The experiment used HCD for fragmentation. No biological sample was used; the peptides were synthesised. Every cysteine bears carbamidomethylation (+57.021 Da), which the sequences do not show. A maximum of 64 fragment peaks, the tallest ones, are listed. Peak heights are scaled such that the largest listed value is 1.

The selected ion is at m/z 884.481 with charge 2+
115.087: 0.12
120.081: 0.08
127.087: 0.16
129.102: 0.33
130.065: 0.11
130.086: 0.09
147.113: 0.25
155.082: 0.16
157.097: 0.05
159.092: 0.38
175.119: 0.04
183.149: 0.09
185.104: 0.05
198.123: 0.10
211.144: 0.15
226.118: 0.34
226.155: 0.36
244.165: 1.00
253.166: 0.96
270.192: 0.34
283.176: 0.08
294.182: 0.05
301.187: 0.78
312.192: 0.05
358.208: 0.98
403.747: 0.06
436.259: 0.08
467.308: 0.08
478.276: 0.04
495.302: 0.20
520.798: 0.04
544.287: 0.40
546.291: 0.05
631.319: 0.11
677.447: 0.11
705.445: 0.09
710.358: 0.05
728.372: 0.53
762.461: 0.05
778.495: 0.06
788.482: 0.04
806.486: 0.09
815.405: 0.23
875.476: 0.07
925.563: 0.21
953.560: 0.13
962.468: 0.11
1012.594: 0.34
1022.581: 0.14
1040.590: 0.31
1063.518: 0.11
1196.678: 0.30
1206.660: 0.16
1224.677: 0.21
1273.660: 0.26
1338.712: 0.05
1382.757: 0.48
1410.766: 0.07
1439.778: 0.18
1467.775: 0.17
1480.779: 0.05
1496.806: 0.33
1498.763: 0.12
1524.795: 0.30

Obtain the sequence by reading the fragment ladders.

With a charge of 2+, the precursor at m/z 884.481 amounts to 1766.947 Da as a neutral molecule.

y ions in order from the C-terminus, measured from water plus a proton (19.018):
y1 147.113: +128.095 = K
y2 244.165: +97.052 = P
y3 301.187: +57.022 = G
y4 358.208: +57.021 = G
y5 544.287: +186.079 = W
y6 631.319: +87.032 = S
y7 728.372: +97.053 = P
y8 815.405: +87.033 = S
y9 962.468: +147.063 = F
y10 1063.518: +101.050 = T
y12 1273.660: +210.142 = maybe L/I + P; order not shown
y14 1498.763: +225.103 = maybe P + Q; order not shown
Difference between MH+ and the last y ion: 269.19 = maybe L/I + R; order not shown

Take a proton (1.007) as the start and read the b series from the N-terminus:
b2 270.192: +269.185 = maybe L/I + R; order not shown
b4 495.302: +225.110 = maybe P + Q; order not shown
b6 705.445: +210.143 = maybe L/I + P; order not shown
b7 806.486: +101.041 = T
b8 953.560: +147.074 = F
b9 1040.590: +87.030 = S
b11 1224.677: +184.087 = maybe P + S; order not shown
b13 1467.775: +243.098 = maybe D + Q, or E + N, or G + W; order not shown
b14 1524.795: +57.020 = G
Remainder from the last b ion to MH+ minus water: 225.15 = maybe K + P; order not shown

Reading, N- to C-terminus: [269.185 Da][225.110 Da][210.143 Da]TFSPSWGGPK (unresolved stretches are given as masses).

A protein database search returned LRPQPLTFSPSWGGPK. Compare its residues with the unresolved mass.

The gap of 269.185 is LR, calculated 269.185.
The gap of 225.110 is PQ, calculated 225.111.
The gap of 210.143 is PL, calculated 210.137.
Its calculated mass is 1766.947 Da, and the precursor gives 1766.947.

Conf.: 0.99
Peak labels: 147.11 = y1, 244.17 = y2, 301.19 = y3, 358.21 = y4, 544.29 = y5, 631.32 = y6, 728.37 = y7, 815.41 = y8, 962.47 = y9, 1063.52 = y10, 1273.66 = y12, 1498.76 = y14, 270.19 = b2, 495.30 = b4, 705.45 = b6, 806.49 = b7, 953.56 = b8, 1040.59 = b9, 520.80 = b9(2+), 1224.68 = b11, 1467.78 = b13, 1524.80 = b14, 129.10 = y1-H2O, 130.09 = y1-NH3, 226.16 = y2-H2O, 283.18 = y3-H2O, 710.36 = y7-H2O, 253.17 = b2-NH3, 478.28 = b4-NH3, 788.48 = b7-H2O, 1022.58 = b9-H2O, 1206.66 = b11-H2O, 467.31 = a4, 677.45 = a6, 778.50 = a7, 925.56 = a8, 1012.59 = a9, 1196.68 = a11, 1439.78 = a13, 1496.81 = a14, 875.48 = prec-H2O(2+), 127.09 = GP-CO internal, 155.08 = GP internal, 183.15 = PL-CO internal, 198.12 = PQ-CO internal, 211.14 = PL internal, 226.12 = PQ internal, 294.18 = PLT-H2O internal, 312.19 = PLT internal, 546.29 = PLTFS internal, 120.08 = imm. F, 159.09 = imm. W